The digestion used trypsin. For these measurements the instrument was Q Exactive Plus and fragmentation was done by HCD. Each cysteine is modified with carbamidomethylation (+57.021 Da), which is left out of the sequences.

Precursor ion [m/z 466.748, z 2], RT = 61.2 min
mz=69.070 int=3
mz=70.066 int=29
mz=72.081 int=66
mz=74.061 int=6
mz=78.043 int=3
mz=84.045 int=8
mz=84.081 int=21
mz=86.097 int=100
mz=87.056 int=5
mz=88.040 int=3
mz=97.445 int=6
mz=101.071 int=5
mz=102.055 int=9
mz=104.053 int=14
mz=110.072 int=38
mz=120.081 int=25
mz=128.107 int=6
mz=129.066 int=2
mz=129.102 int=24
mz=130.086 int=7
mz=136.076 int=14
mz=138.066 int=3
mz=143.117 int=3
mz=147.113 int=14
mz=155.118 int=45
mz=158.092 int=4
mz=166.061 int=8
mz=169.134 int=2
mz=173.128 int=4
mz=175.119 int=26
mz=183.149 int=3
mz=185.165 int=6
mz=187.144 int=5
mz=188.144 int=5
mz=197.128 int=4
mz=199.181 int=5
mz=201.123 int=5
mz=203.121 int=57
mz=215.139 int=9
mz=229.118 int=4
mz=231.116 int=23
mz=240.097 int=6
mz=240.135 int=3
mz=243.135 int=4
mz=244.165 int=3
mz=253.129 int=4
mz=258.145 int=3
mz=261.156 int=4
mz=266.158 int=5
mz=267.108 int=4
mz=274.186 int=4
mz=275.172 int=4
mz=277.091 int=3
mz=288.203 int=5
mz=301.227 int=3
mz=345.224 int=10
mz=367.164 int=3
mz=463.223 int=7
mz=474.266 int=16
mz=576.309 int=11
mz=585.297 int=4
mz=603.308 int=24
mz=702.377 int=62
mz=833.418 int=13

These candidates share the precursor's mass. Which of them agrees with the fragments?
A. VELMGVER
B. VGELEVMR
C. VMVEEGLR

C; VMVEEGLR.

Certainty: secure
Fragment ions: 72.081 [immonium V]; 84.045 [immonium E-H2O]; 86.097 [immonium L/I]; 102.055 [immonium E]; 104.053 [immonium M]; 158.092 [y1-NH3]; 175.119 [y1]; 201.123 [internal-VE-CO]; 203.121 [a2]; 229.118 [internal-VE]; 231.116 [b2]; 288.203 [y2]; 345.224 [y3]; 474.266 [y4]; 585.297 [y5-H2O]; 603.308 [y5]; 702.377 [y6]; 833.418 [y7]